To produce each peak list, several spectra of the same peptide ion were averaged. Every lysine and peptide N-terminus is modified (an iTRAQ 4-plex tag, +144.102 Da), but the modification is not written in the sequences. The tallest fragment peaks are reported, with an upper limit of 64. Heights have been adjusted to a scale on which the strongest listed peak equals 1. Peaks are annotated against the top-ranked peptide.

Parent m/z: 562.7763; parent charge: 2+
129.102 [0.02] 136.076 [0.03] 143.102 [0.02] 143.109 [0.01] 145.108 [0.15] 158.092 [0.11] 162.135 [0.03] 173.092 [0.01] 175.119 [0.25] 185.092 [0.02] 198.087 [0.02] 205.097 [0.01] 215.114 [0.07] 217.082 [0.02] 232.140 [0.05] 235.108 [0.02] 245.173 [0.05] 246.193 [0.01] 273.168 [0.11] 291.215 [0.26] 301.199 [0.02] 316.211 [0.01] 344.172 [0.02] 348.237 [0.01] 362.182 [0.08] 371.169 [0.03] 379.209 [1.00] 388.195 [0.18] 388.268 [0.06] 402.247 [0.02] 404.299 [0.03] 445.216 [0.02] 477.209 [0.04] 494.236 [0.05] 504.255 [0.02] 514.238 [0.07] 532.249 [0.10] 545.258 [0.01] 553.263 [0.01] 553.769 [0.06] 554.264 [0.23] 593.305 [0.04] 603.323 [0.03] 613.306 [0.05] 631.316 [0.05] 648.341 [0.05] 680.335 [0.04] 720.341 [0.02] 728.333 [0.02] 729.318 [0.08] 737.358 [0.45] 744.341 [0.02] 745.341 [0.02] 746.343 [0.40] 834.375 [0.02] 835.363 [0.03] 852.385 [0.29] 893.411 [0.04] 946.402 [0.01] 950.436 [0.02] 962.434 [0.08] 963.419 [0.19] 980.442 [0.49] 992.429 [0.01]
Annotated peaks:
175.119: y1 +R
232.140: y2 +G
379.209: y3 +F
494.236: y4 +D
593.305: y5 +V
680.335: y6 +S
737.358: y7 +G
852.385: y8 +D
273.168: b1 +Q
388.195: b2 +D
445.216: b3 +G
532.249: b4 +S
631.316: b5 +V
746.343: b6 +D
893.411: b7 +F
950.436: b8 +G
158.092: y1-NH3
215.114: y2-NH3
362.182: y3-NH3
477.209: y4-NH3
834.375: y8-H2O
835.363: y8-NH3
371.169: b2-NH3
514.238: b4-H2O
613.306: b5-H2O
728.333: b6-H2O
729.318: b6-NH3
245.173: a1
504.255: a4
603.323: a5
553.769: p-H2O^2
554.264: p-NH3^2
205.097: int FG
145.108: cleaved tag
Call: QDGSVDFGR - very strong, 99%
Modified residues: only the fixed ones; Share of listed intensity explained: 73%; Bond coverage: 8 of 8; Residues whose order the peaks leave open: none

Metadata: Sample source (organism): Plasmodium falciparum. Peptides were fragmented with HCD.